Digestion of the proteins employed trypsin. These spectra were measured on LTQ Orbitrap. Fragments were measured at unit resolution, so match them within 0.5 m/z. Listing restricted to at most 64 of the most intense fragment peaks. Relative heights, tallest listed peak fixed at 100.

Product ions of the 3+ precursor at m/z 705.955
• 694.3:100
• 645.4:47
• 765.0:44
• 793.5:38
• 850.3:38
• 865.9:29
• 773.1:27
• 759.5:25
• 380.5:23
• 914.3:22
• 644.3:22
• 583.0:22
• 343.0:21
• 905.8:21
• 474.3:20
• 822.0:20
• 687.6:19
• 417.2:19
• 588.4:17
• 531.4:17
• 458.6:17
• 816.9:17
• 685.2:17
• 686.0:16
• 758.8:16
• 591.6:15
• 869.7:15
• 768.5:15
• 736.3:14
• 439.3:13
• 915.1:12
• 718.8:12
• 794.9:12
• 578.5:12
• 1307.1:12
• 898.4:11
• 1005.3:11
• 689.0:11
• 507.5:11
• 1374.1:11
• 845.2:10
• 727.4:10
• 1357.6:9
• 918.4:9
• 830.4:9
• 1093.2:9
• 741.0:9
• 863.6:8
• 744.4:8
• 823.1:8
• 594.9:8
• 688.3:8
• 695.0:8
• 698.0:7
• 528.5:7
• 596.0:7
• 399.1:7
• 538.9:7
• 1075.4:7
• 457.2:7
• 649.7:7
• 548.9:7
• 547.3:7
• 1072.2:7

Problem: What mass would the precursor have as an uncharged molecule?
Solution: The neutral mass is 2114.843 Da, from (m/z − 1.00728) × 3.

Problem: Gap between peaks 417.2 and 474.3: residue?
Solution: Gap 57.1: glycine (G), residue mass 57.0.

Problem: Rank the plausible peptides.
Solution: {"EAANAAM(+15.99)STAAS(+79.97)GGAGGGGGGGANR": "fairly high"}

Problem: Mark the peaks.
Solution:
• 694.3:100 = unassigned
• 645.4:47 = y8
• 765.0:44 = b18^2
• 793.5:38 = b19^2
• 850.3:38 = b21^2
• 865.9:29 = unassigned
• 773.1:27 = b20-H3PO4^2
• 759.5:25 = y10
• 380.5:23 = y10^2
• 914.3:22 = unassigned
• 644.3:22 = unassigned
• 583.0:22 = unassigned
• 343.0:21 = unassigned
• 905.8:21 = unassigned
• 474.3:20 = y5
• 822.0:20 = unassigned
• 687.6:19 = b17-H3PO4^2
• 417.2:19 = y4
• 588.4:17 = y7
• 531.4:17 = y6
• 458.6:17 = unassigned
• 816.9:17 = unassigned
• 685.2:17 = unassigned
• 686.0:16 = unassigned
• 758.8:16 = unassigned
• 591.6:15 = unassigned
• 869.7:15 = unassigned
• 768.5:15 = unassigned
• 736.3:14 = b17^2
• 439.3:13 = b5-H2O
• 915.1:12 = unassigned
• 718.8:12 = unassigned
• 794.9:12 = y19^2
• 578.5:12 = unassigned
• 1307.1:12 = unassigned
• 898.4:11 = unassigned
• 1005.3:11 = b11
• 689.0:11 = unassigned
• 507.5:11 = y14-H3PO4^2
• 1374.1:11 = unassigned
• 845.2:10 = unassigned
• 727.4:10 = b17-H2O^2
• 1357.6:9 = b15
• 918.4:9 = unassigned
• 830.4:9 = y11 or y20^2
• 1093.2:9 = unassigned
• 741.0:9 = unassigned
• 863.6:8 = b9
• 744.4:8 = b8-H2O or b19-H3PO4^2
• 823.1:8 = unassigned
• 594.9:8 = b14-H3PO4^2
• 688.3:8 = unassigned
• 695.0:8 = unassigned
• 698.0:7 = unassigned
• 528.5:7 = b6
• 596.0:7 = unassigned
• 399.1:7 = unassigned
• 538.9:7 = unassigned
• 1075.4:7 = unassigned
• 457.2:7 = unassigned
• 649.7:7 = unassigned
• 548.9:7 = unassigned
• 547.3:7 = y14-H2O^2
• 1072.2:7 = unassigned

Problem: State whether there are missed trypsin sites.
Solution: No missed sites.